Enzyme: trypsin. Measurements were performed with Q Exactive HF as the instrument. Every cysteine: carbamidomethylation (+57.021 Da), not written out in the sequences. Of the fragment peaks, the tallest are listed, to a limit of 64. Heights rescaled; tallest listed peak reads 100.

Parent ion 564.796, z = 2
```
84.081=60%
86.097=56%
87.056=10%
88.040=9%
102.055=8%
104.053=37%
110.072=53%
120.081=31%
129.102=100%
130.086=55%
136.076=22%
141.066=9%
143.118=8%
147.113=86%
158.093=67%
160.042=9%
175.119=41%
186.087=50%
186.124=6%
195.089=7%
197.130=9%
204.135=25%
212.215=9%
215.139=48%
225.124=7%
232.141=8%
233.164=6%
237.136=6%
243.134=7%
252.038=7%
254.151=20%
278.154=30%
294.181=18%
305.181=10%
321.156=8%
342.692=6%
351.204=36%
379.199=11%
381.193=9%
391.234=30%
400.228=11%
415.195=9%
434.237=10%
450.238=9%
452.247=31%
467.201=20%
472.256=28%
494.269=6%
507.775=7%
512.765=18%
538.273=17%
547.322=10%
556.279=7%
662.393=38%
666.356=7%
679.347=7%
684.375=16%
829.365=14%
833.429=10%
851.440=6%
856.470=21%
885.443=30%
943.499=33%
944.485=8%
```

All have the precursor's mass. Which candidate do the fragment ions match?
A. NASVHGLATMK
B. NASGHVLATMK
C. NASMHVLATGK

NASGHVLATMK, labeled B.

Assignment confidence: very strong, 99%
Peaks accounted for:
  84.081 imm(K-NH3)
  86.097 imm(L/I)
  87.056 a1
  104.053 imm(M)
  110.072 imm(H)
  129.102 y1-H2O
  130.086 y1-NH3
  147.113 y1
  158.093 a2
  186.087 b2
  195.089 internal GH
  237.136 internal HV
  278.154 y2
  379.199 y3
  400.228 y7(2+)
  450.238 y4
  467.201 b5
  472.256 y9(2+)
  507.775 y10(2+)
  556.279 parent-NH3(2+)
  662.393 y6
  679.347 b7
  833.429 b9-H2O
  851.440 b9
  856.470 y8
  943.499 y9